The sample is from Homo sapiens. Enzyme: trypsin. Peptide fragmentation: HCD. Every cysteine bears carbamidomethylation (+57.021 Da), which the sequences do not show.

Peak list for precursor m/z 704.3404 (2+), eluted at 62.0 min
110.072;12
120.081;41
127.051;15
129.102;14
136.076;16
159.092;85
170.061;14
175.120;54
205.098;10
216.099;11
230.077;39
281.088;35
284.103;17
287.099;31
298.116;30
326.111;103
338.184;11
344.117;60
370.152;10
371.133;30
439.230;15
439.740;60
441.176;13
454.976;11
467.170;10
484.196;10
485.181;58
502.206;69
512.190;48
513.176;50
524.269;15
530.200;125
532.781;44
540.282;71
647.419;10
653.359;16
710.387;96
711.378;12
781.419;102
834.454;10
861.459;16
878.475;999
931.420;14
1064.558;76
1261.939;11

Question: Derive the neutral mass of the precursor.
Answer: 1406.666 Da, the result of (m/z minus 1.00728) times 2.

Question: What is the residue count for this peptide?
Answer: It has 14 residues.

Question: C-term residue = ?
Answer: The residue is arginine (R).

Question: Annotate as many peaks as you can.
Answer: 175.120 y1+ +R; 338.184 y2+ +Y; 439.230 y3+ +T; 540.282 y4+ +T; 653.359 y5+ +L; 710.387 y6+ +G; 781.419 y7+ +A; 878.475 y8+ +P; 439.740 y8++; 1064.558 y9+ +W; 532.781 y9++; 344.117 b5+; 530.200 b6+ +W; 861.459 y8-NH3+; 524.269 y9-NH3++; 326.111 b5-H2O+; 512.190 b6-H2O+; 502.206 a6+; 230.077 int GGD; 287.099 int GGGD; 136.076 immonium Y; 159.092 immonium W

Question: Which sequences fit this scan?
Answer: GGGGDWPAGLTTYR (secure)

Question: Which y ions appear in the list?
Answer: y1, y2, y3, y4, y5, y6, y7, y8 and y9.

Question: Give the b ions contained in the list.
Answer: b5 and b6.